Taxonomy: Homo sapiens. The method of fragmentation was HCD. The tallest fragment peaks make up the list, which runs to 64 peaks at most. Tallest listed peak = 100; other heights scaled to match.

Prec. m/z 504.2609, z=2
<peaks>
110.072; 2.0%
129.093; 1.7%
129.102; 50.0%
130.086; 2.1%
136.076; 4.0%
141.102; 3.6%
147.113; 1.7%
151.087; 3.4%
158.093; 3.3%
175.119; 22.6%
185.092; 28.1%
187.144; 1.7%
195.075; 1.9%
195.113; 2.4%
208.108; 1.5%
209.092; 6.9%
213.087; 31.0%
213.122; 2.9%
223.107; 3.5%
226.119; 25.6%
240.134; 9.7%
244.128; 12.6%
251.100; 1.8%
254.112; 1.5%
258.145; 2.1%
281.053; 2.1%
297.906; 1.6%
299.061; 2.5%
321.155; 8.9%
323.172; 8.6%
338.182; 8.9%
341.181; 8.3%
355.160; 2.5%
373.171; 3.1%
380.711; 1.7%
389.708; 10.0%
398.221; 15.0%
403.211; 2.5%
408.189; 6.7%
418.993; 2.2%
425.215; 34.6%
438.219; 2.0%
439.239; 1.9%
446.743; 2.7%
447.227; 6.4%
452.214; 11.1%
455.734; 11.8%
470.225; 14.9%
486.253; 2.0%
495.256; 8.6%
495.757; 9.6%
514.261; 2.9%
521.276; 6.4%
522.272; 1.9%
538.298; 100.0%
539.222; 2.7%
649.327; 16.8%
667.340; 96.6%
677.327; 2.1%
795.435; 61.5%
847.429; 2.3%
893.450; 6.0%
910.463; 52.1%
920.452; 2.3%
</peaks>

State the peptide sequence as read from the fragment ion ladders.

A neutral mass of 1006.507 Da follows from the precursor at m/z 504.2609 with charge 2+.

With water plus a proton (19.018) as the starting point, the y ladder from the C-terminus reads:
y1 175.119: +156.101 = R
y2 338.182: +163.063 = Y
y3 425.215: +87.033 = S
y4 538.298: +113.083 = L/I
y5 667.340: +129.042 = E
y6 795.435: +128.095 = K
y7 910.463: +115.028 = D
From the final y ion to the whole peptide (MH+): 97.05 = P

For the b series, read from the N-terminus and start from a proton (1.007):
b2 213.087: +212.080 = a gap, perhaps D + P
b3 341.181: +128.094 = K
b4 470.225: +129.044 = E

The peptide PDKELSYR is the match, with a theoretical mass of 1006.508 Da. The ladders do not distinguish L from I.

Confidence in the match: 99%
Fragment matches: immonium Y at 136.08; y(1)-17 at 158.09; y(1) at 175.12; a(2) at 185.09; b(2)-18 at 195.08; b(2) at 213.09; internal-KE-18 at 240.13; internal-DK at 244.13; internal-KE at 258.15; y(2)-17 at 321.16; b(3)-18 at 323.17; y(2) at 338.18; b(3) at 341.18; internal-DKE-18 at 355.16; internal-DKE at 373.17; y(6)-17^2+ at 389.71; y(6)^2+ at 398.22; y(3)-17 at 408.19; y(3) at 425.22; b(4)-18 at 452.21; y(7)^2+ at 455.73; b(4) at 470.23; internal-DKEL at 486.25; precursor-18^2+ at 495.26; precursor-18^2+ 13C at 495.76; y(4)-17 at 521.28; y(4) at 538.30; y(5)-18 at 649.33; y(5) at 667.34; y(6) at 795.44; y(7) at 910.46